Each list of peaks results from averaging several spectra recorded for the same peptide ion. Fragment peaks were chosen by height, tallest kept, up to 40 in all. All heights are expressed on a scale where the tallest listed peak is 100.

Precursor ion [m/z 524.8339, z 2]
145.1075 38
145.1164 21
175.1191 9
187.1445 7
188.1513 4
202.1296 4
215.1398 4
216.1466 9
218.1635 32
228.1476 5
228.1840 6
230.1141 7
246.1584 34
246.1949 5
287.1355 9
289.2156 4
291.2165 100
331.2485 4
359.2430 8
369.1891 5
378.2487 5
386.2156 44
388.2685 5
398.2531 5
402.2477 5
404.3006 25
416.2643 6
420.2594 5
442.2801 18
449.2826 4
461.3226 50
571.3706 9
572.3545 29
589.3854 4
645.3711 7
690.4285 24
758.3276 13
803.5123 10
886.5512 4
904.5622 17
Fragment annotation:
145.11 cleaved tag
187.14 int LT-CO
215.14 int LT
218.16 a1
230.11 int TQ
246.16 b1
287.14 int TQG
291.22 y1
331.25 a2
359.24 b2
404.30 y2
442.28 b3-H2O
461.32 y3
571.37 y4-H2O
572.35 y4-NH3
589.39 y4
645.37 b5
690.43 y5
803.51 y6
Rank 1: [iTRAQ4plex]-TLTQGLK[iTRAQ4plex] (confidence 0.99)
PTMs: an iTRAQ 4-plex tag on the N-terminus and an iTRAQ 4-plex tag on K7; Calculated mass: 1047.6532 Da; Source protein: Cytochrome b6-f complex iron-sulfur subunit, chloroplastic (petC, Q9ZR03); Organism: Arabidopsis thaliana; Order taken from the database: none

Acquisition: The origin of the sample is Arabidopsis thaliana. Fragmentation technique: HCD.